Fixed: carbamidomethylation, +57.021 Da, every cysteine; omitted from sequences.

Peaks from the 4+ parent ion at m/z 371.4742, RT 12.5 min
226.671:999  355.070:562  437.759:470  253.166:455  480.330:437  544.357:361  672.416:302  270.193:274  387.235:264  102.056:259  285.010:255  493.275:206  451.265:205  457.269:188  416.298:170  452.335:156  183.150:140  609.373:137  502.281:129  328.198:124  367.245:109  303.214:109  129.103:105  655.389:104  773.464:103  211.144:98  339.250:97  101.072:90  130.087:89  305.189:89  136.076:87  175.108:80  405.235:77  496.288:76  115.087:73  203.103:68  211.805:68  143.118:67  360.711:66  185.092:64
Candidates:
* IRPLETTQQIRK (almost certain, 99%)
Modifications: none | Formula: C64H115N21O19 | Theoretical neutral mass: 1481.8678 Da | Mass error: -0.1 ppm | Explained intensity: 70% | From protein: Fanconi anemia group J protein (BRIP1, Q9BX63) | Location: 161-172 | Protein's organism: Homo sapiens | Stretches of unproven order: R11-K12
Peak identities:
226.671:999(unassigned)  355.070:562(unassigned)  437.759:470(y7++)  253.166:455(b2-NH3)  480.330:437(b4)  544.357:361(y4)  672.416:302(y5)  270.193:274(b2)  387.235:264(y6++)  102.056:259(imm(E))  285.010:255(unassigned)  493.275:206(y8-H2O++)  451.265:205(unassigned)  457.269:188(y11+++)  416.298:170(y3)  452.335:156(a4)  183.150:140(internal PL-CO)  609.373:137(b5)  502.281:129(y8++)  328.198:124(y5-NH3++)  367.245:109(b3)  303.214:109(y2)  129.103:105(y1-H2O)  655.389:104(y5-NH3)  773.464:103(y6)  211.144:98(internal PL)  339.250:97(a3)  101.072:90(imm(Q))  130.087:89(y1-NH3)  305.189:89(b5++)  136.076:87(unassigned)  175.108:80(internal TT-CO)  405.235:77(y10+++)  496.288:76(internal RPLE)  115.087:73(unassigned)  203.103:68(internal TT)  211.805:68(unassigned)  143.118:67(unassigned)  360.711:66(unassigned)  185.092:64(internal TT-H2O)

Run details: This sample is of Homo sapiens origin. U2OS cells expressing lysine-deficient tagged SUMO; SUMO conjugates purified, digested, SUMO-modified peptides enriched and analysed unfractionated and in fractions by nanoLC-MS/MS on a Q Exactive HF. Conditions of this sample: strain: U2OS; material: cells; method: Q Exactive HF; fraction: F6. Proteins were cut into peptides with trypsin. Ions fragmented via HCD.